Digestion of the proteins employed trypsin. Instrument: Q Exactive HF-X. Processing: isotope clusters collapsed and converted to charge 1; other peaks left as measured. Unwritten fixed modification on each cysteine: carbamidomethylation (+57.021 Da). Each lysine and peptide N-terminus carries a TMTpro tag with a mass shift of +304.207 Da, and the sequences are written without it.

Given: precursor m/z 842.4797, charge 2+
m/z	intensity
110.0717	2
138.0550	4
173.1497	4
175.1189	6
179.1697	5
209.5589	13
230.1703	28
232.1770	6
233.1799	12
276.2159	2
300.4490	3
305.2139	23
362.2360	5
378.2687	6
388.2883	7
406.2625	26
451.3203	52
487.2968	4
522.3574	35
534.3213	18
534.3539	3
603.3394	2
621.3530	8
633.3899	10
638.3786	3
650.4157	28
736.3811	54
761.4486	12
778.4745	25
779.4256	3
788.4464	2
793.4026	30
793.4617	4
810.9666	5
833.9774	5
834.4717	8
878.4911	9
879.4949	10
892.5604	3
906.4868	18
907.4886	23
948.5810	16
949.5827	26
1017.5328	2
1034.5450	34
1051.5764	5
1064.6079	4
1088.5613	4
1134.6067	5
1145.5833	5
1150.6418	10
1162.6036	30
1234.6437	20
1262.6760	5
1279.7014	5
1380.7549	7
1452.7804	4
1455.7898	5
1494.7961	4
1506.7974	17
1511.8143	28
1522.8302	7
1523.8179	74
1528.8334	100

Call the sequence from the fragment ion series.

The neutral mass is 1682.945 Da for the 2+ precursor at m/z 842.4797.

The y ladder begins at 19.018 (water plus a proton) and is read from the C-terminus:
y1 451.3203: +432.3025 = K(+304.21)
y2 522.3574: +71.0371 = A
y3 650.4157: +128.0583 = Q
y4 778.4745: +128.0588 = Q
y6 948.5810: +170.1065 = a gap consistent with A + V, or G + L/I
y8 1150.6418: +202.0608 = a gap consistent with A + M, or D + S
Going from the last y ion to the whole peptide (MH+): 533.31 = a gap consistent with Q + T, after taking off the terminal +304.21

Start at 1.007 (a proton) and follow the b series from the N-terminus:
b1 406.2625: +405.2552 = T with the terminal +304.21
b2 534.3213: +128.0588 = Q
b3 621.3530: +87.0317 = S
b4 736.3811: +115.0281 = D
b5 793.4026: +57.0215 = G
b6 906.4868: +113.0842 = L/I
b7 1034.5450: +128.0582 = Q
b8 1162.6036: +128.0586 = Q
Gap from the last b ion to MH+ - H2O: 503.34 = a gap consistent with A + K(+304.21)

The sequence assigned to this spectrum is TQSDGIQQAK, and its computed mass is 1682.945 Da. The ladders do not distinguish L from I.

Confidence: 99%
Ions assigned: 305.21 intact tag; 378.27 a1; 406.26 b1; 451.32 y1; 522.36 y2; 534.32 b2; 603.34 b3-H2O; 621.35 b3; 633.39 y3-NH3; 650.42 y3; 736.38 b4; 761.45 y4-NH3; 778.47 y4; 793.40 b5; 878.49 a6; 879.49 a6 isotope; 906.49 b6; 948.58 y6; 1034.55 b7; 1134.61 a8; 1145.58 b8-NH3; 1150.64 y8; 1162.60 b8